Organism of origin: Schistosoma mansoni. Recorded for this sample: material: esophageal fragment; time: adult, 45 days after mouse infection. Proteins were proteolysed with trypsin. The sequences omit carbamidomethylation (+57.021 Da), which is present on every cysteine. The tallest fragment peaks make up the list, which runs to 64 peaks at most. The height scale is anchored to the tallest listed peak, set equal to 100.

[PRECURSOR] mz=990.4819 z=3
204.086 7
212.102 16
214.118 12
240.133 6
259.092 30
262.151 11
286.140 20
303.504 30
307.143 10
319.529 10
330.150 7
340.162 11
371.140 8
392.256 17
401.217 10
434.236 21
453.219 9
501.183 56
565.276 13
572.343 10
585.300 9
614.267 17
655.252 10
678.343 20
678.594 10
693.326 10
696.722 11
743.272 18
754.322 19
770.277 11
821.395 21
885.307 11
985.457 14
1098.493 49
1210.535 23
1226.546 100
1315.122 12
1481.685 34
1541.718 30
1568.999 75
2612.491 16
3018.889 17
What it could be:
1. TTTWLCPNQTLLNTVQNYQQMTASR	good, 90%
Formula: C126H201N37O42S2
Monoisotopic mass: 2968.4171 Da
Error: +2.3 ppm
Bond coverage: 7 of 24
Organism: Schistosoma mansoni
Explained peaks:
- y2, 262.151
- b3-H2O, 286.140
- int PNQ, 340.162
- int TWL, 401.217
- y4, 434.236
- y5, 565.276
- b5-H2O, 585.300
- y6, 693.326
- y7, 821.395
- y9, 1098.493
- y10, 1226.546